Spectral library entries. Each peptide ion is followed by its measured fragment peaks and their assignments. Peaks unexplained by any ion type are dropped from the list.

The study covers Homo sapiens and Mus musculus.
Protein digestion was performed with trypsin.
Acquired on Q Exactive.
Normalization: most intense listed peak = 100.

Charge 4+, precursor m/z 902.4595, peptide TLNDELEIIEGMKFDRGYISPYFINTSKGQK
329.181 10 b3
332.192 17 y3
356.217 9 int(LEI)
359.119 35 int(NDE)
444.207 16 b4
472.201 20 int(LNDE)
511.784 8 y9++
547.318 13 y5
555.239 10 b5-H2O
556.230 9 b5-NH3
573.250 9 b5
641.842 21 y11++
648.370 19 y6
686.338 9 b6
745.386 9 y7-NH3
762.409 56 y7
856.098 14 y22+++
875.494 30 y8
893.795 22 y23+++
898.203 8 precursor-NH3++++
898.456 9 precursor-NH3++++ M+1
931.490 27 y24+++
974.504 37 y25+++
1012.196 39 y26+++
1022.558 25 y9
1055.204 20 y27+++
1061.035 11 y18++
1093.553 29 y28+++
1125.083 16 y19++
1131.568 100 y29+++
1210.610 13 y21-NH3++
1219.121 41 y21++
1274.633 9 y22-H2O++
1282.673 27 y11
1283.652 61 y22++
1284.138 48 b22-H2O++
1340.188 43 y23++
1369.711 17 y12
1396.718 28 y24++
1461.242 18 y25++
1517.810 9 y26++
ID confidence: 99%

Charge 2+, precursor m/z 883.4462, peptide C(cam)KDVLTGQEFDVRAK
129.102 72 y1-H2O
133.043 15 a1
147.113 15 y1
271.121 18 b2-H2O
272.105 23 b2-NH3
289.131 31 b2
328.186 7 int(DVL)
374.250 16 y3
386.148 14 b3-H2O
404.158 68 b3
424.218 9 y7-NH3++
473.318 100 y4
475.233 19 a4
486.205 8 b4-NH3
503.227 40 b4
525.266 46 y9++
616.311 32 b5
689.358 9 a6
717.358 15 b6
735.411 8 y6
864.456 14 y7
874.449 31 precursor-H2O++
992.514 11 y8
1049.535 57 y9
1150.585 99 y10
1263.663 76 y11
1293.578 23 b11
1362.738 22 y12
1477.760 51 y13
ID confidence: 99%

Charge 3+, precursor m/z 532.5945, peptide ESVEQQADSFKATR
120.081 51 imm F
129.112 32 imm R
175.119 47 y1
189.087 30 a2
199.071 36 b2-H2O
217.081 22 b2
276.168 27 y2
347.203 43 y3
355.203 29 y6++
412.716 23 y7++
448.233 34 y8++
475.300 30 y4
503.259 29 y9-H2O++
503.756 71 y9-NH3++
512.264 41 y9++
567.289 72 y10-H2O++
567.782 100 y10-NH3++
631.811 60 y11-H2O++
640.817 55 y11++
709.403 34 y6
895.461 32 y8
1023.525 25 y9
ID confidence: 99%

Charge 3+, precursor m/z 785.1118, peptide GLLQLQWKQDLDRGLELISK
171.112 34 b2
216.133 23 y2-H2O
234.144 100 y2
284.196 41 b3
343.206 20 y6-NH3++
347.228 15 y3
395.227 15 b4-NH3
412.253 24 b4
460.314 15 y4
572.339 20 y10++
728.411 56 y18+++
757.927 32 y13++
779.437 42 precursor-NH3+++
839.476 14 b7
850.970 63 y14++
905.997 23 y15-H2O++
906.494 33 y15-NH3++
914.996 36 y15++
915.495 47 y15++ M+1
947.516 46 b16++
962.527 18 y16-H2O++
971.541 79 y16++
995.528 17 b17-NH3++
1004.055 51 b17++
1027.054 34 y17-NH3++
1035.573 54 y17++
1092.112 26 y18++
1386.741 16 y12
ID confidence: 99%